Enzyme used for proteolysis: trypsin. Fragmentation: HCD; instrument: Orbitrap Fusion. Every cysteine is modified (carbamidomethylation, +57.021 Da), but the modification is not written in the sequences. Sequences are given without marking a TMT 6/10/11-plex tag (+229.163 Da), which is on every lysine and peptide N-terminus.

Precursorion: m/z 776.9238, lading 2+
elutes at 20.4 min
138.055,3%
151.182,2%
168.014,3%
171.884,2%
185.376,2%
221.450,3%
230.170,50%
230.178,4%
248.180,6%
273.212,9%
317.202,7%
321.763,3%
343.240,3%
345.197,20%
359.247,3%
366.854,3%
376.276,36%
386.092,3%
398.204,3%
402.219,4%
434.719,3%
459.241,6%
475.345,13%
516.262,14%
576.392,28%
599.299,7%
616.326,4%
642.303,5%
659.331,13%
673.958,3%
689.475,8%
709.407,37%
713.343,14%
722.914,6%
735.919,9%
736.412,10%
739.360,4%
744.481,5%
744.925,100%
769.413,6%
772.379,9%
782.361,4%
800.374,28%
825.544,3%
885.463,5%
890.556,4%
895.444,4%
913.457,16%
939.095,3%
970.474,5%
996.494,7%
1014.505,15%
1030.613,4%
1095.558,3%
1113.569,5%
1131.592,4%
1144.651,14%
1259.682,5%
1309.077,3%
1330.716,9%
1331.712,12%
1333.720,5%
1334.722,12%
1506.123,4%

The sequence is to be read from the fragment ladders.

Precursor: m/z 776.9238; charge: 2+; neutral mass: 1551.833 Da.

y series (read from the C-terminus; start 19.018, water plus a proton):
y1 376.276: +357.258 = K(+229.16)
y2 475.345: +99.069 = V
y3 576.392: +101.047 = T
y4 689.475: +113.083 = L/I
y6 890.556: +201.081 = a gap (could be N + S, in either order)
Beyond the last y ion, up to the whole peptide (MH+): 662.28 = a gap, not read here

From a start of one proton (1.007), the b ions read from the N-terminal end:
b1 345.197: +344.190 = D with the terminal +229.16
b2 402.219: +57.022 = G
b3 459.241: +57.022 = G
b4 516.262: +57.021 = G

Across the two ladders, b 516.262 to the complement of y 890.556: 147.03 = M(+15.99)

From these steps alone: DGGGM[Oxidation](201.081 Da)LTVK. L is written for L/I.

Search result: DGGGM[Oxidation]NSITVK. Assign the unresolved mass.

- NS: calculated 201.075, observed 201.081
Calculated mass 1551.833 Da; observed 1551.833 Da.

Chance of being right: 99%
Fragment assignments:
376.276 → y1
475.345 → y2
576.392 → y3
689.475 → y4
890.556 → y6
345.197 → b1
402.219 → b2
459.241 → b3
516.262 → b4
359.247 → y1-NH3
1030.613 → y8-CH4SO
1144.651 → y10-CH4SO
599.299 → b5-CH4SO
713.343 → b6-CH4SO
800.374 → b7-CH4SO
913.457 → b8-CH4SO
1014.505 → b9-CH4SO
1113.569 → b10-CH4SO
317.202 → a1
744.925 → precursor-CH4SO 2+
230.170 → tag ion